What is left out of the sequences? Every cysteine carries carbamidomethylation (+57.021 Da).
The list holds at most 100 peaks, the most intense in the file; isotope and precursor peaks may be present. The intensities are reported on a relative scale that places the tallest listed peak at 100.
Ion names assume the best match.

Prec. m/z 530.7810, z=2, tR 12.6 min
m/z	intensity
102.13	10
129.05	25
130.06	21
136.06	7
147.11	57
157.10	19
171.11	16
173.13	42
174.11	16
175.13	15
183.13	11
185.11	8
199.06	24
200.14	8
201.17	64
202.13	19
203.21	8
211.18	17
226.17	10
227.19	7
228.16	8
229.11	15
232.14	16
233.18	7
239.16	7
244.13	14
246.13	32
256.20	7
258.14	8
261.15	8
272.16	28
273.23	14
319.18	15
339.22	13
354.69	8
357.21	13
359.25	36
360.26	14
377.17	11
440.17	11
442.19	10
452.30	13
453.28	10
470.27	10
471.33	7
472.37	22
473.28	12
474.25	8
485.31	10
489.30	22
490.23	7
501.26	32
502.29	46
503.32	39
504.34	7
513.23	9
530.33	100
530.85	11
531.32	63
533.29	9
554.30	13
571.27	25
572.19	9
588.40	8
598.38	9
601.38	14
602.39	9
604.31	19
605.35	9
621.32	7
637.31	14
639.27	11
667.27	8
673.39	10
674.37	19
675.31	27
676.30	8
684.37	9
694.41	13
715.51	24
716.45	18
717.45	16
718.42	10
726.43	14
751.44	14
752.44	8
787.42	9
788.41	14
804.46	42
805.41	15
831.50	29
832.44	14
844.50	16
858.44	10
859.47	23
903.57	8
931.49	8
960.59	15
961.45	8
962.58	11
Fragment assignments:
y1 +K: 147.11
y2 +V: 246.13
y3 +L: 359.25
y4 +I: 472.37
y5 +E: 601.38
y6 +N: 715.51
y7 +E: 844.50
y8 +S: 931.49
y1-H2O: 129.05
y2-H2O: 228.16
y2-NH3: 229.11
b2-H2O: 199.06
b4-H2O: 442.19
a1: 102.13
Assignment: ESENEILVK [very strong, 99%]
PTMs: none
Elemental formula: C45H77N11O18
Share of listed intensity explained: 18%
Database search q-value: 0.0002
Protein: Phosphoribosylaminoimidazole-succinocarboxamide synthase (purC, A9A5G9)
Position in protein: 67-75
Protein's organism: Nitrosopumilus maritimus
Order not shown by the fragments: none

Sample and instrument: Origin (species): Nitrosopumilus maritimus SCM1. Conditions of this sample: strain: SCM1; material: whole cells; medium: trace metal clean medium with 1 mM ammonia. Digest: trypsin. What were the spectra measured on? Orbitrap Fusion. Fragment tolerance: 0.5 m/z.